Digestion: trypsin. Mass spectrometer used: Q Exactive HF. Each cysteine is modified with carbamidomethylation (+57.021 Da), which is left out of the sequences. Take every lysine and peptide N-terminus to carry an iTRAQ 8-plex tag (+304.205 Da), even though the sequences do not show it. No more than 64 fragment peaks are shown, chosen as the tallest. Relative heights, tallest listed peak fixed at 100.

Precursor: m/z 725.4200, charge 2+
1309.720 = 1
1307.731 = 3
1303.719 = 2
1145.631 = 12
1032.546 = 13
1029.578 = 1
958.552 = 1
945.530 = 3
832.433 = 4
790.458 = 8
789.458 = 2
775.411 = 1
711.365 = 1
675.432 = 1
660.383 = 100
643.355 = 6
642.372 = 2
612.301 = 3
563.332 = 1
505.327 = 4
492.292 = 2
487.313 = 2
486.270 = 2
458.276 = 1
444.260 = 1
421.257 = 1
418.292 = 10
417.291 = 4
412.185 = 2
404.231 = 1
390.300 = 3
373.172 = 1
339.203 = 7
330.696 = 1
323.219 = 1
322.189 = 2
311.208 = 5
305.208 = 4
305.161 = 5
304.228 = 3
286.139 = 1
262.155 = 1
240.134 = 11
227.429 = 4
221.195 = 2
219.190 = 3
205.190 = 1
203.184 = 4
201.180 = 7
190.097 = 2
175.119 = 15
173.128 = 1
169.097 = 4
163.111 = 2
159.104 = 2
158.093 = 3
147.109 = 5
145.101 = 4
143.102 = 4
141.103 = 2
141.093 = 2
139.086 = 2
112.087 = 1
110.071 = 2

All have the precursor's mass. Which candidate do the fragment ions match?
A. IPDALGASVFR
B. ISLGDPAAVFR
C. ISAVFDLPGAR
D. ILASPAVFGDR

Option B: ISLGDPAAVFR.

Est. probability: 0.99
Peak labels:
ion	m/z
immonium R-NH3	112.087
internal-PA-CO	141.103
y1-NH3	158.093
internal-PA	169.097
y1	175.119
internal-PAA	240.134
internal-LGD	286.139
y2-NH3	305.161
y2	322.189
y6^2	330.696
internal-PAAV	339.203
internal-SLGD	373.172
a1	390.300
y3-NH3	404.231
b1	418.292
y3	421.257
internal-PAAVF	486.270
b2-H2O	487.313
y4	492.292
b2	505.327
y5	563.332
y6-NH3	643.355
y6	660.383
b4	675.432
y7	775.411
b5	790.458
y8	832.433
y9	945.530
b7	958.552
b8	1029.578
y10	1032.546